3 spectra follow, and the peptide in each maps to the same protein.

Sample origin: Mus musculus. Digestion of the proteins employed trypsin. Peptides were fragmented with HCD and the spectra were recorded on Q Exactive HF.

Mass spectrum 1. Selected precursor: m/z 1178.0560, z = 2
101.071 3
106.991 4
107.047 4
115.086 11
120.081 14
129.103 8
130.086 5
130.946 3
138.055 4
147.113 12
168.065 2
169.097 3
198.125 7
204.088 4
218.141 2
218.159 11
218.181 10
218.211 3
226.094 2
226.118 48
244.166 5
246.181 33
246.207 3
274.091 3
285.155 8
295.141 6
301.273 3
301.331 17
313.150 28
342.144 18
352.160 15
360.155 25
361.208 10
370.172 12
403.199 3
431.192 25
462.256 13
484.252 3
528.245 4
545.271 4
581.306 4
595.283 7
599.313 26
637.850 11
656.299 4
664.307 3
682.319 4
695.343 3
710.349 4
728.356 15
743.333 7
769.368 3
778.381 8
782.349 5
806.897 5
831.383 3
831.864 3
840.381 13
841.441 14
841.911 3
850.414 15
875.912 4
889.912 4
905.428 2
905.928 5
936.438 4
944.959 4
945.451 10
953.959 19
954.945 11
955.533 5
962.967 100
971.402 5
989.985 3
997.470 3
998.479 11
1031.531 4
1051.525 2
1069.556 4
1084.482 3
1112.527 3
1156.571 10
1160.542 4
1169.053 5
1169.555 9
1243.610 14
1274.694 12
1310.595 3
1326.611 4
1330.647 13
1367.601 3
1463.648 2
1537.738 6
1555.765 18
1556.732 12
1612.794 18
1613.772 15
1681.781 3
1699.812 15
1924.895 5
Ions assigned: [(101.071, "immonium Q"), (120.081, "immonium F"), (129.103, "y1-H2O+"), (130.086, "y1-NH3+"), (147.113, "y1+"), (169.097, "internal-AP"), (198.125, "internal-PQ-CO"), (226.118, "internal-PQ"), (246.181, "y2+"), (295.141, "internal-PQS-H2O"), (313.150, "internal-PQS"), (342.144, "b3-H2O+"), (360.155, "b3+"), (361.208, "y3+"), (370.172, "internal-PQSG"), (403.199, "a4+"), (431.192, "b4+"), (462.256, "y4+"), (528.245, "b5+"), (581.306, "y5-H2O+"), (595.283, "internal-PQSGPQ"), (599.313, "y5+"), (656.299, "b6+"), (710.349, "y6-H2O+"), (728.356, "y6+"), (743.333, "b7+"), (769.368, "y14-H2O++"), (778.381, "y14++"), (782.349, "b8-H2O+"), (806.897, "y15++"), (841.441, "y7+"), (850.414, "y16++"), (905.428, "y17-H2O++"), (905.928, "y17-NH3++"), (953.959, "y18-H2O++"), (962.967, "y18++"), (989.985, "y19-NH3++"), (998.479, "y19++"), (1069.556, "y9+"), (1156.571, "y10+"), (1169.053, "precursor-H2O++"), (1169.555, "precursor-NH3++"), (1243.610, "y11+"), (1330.647, "y12+"), (1537.738, "y14-H2O+"), (1555.765, "y14+"), (1612.794, "y15+"), (1681.781, "y16-H2O+"), (1699.812, "y16+")]
Proposed peptides: {"[Gln->pyro-Glu]-QTFAPQSGPQSSSDILEHTDVK": "99%"}

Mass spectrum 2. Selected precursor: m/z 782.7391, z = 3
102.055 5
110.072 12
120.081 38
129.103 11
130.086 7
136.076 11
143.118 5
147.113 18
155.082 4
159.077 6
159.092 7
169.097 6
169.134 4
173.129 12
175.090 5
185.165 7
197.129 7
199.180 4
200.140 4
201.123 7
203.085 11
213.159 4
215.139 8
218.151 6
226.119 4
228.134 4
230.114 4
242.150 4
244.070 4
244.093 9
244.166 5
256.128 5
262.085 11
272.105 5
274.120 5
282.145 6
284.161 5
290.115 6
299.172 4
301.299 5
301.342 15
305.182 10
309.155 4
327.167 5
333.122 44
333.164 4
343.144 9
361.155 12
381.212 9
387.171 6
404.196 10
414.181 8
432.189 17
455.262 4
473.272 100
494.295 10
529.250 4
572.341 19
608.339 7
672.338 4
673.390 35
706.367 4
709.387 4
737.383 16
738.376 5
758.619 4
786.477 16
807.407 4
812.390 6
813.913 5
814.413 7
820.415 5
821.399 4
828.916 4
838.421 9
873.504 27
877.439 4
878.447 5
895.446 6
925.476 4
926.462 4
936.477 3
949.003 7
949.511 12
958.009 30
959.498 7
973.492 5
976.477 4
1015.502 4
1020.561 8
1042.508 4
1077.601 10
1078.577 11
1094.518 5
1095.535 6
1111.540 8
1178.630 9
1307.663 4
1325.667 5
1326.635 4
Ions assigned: [(102.055, "immonium E"), (120.081, "immonium F"), (129.103, "y1-H2O+"), (130.086, "y1-NH3+"), (147.113, "y1+"), (159.077, "internal-SA"), (169.097, "internal-AP"), (169.134, "internal-VP-CO"), (175.090, "a2+"), (185.165, "internal-VL-CO"), (197.129, "internal-VP"), (200.140, "y2-H2O+"), (201.123, "y2-NH3+"), (203.085, "b2+"), (213.159, "internal-VL"), (215.139, "internal-LT"), (218.151, "y2+"), (228.134, "y5-H2O++"), (230.114, "internal-SAA"), (244.093, "internal-NE"), (256.128, "internal-PAS"), (262.085, "internal-CSA"), (272.105, "b3-H2O+"), (282.145, "internal-PPS"), (284.161, "internal-PSV"), (290.115, "b3+"), (305.182, "y3+"), (327.167, "internal-SAAP"), (333.122, "internal-CSAA"), (343.144, "b4-H2O+"), (361.155, "b4+"), (381.212, "internal-PPSV"), (404.196, "a5+"), (414.181, "b5-H2O+"), (432.189, "b5+"), (455.262, "y5-H2O+"), (473.272, "y5+"), (494.295, "internal-PPSVL"), (529.250, "b6+"), (572.341, "y6+"), (608.339, "internal-PPSVLN"), (673.390, "y7+"), (786.477, "y8+"), (812.390, "b9+"), (873.504, "y9+"), (925.476, "b10+"), (949.003, "y19-H2O++"), (949.511, "y19-NH3++"), (958.009, "y19++"), (1020.561, "y10+"), (1077.601, "y11+"), (1178.630, "y12+"), (1307.663, "y13+"), (1326.635, "b14+")]
Proposed peptides: {"VCSAAPPSVLNETGFSLTVPASAK": "99%"}

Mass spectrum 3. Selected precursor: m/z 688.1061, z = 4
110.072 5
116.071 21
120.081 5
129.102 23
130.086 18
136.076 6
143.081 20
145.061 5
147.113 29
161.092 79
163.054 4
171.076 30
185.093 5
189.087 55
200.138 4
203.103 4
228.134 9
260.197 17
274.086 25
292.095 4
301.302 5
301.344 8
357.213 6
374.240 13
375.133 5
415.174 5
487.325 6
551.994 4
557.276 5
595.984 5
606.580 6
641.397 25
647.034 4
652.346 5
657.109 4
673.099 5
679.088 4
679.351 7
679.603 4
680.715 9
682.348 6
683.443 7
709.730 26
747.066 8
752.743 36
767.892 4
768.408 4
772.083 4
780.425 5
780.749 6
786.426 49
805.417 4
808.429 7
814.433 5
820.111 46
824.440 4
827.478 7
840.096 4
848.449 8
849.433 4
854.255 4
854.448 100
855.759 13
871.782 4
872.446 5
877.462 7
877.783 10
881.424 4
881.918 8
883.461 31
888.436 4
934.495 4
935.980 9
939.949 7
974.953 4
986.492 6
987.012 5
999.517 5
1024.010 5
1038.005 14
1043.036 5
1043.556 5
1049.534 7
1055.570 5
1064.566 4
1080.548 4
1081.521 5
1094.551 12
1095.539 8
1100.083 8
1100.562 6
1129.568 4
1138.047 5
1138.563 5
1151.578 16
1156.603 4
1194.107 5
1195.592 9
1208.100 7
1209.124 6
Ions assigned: [(129.102, "y1-H2O+"), (130.086, "y1-NH3+"), (147.113, "y1+"), (161.092, "a2+"), (171.076, "b2-H2O+"), (185.093, "internal-TT-H2O"), (189.087, "b2+"), (200.138, "internal-IN-CO"), (203.103, "internal-TT"), (228.134, "internal-IN"), (260.197, "y2+"), (274.086, "b3-H2O+"), (292.095, "b3+"), (357.213, "y3-NH3+"), (374.240, "y3+"), (375.133, "b4-H2O+"), (487.325, "y4+"), (551.994, "y14+++"), (641.397, "y11++"), (647.034, "y17+++"), (680.715, "y18+++"), (683.443, "y6+"), (709.730, "y19+++"), (752.743, "y20+++"), (786.426, "y21+++"), (820.111, "y22+++"), (827.478, "y14++"), (854.448, "y23+++"), (883.461, "y24+++"), (1055.570, "y19-NH3++")]
Proposed peptides: {"TSCTTESTGLDRSELRSEIPVINLK": "99%"}

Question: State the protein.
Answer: Reticulon-3 (Rtn3, Q9ES97).

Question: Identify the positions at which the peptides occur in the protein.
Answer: TSCTTESTGLDRSELRSEIPVINLK (342-366), VCSAAPPSVLNETGFSLTVPASAK (558-581), QTFAPQSGPQSSSDILEHTDVK (710-731).

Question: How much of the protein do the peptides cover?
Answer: Residue count: 71 covered of 964 total (7%).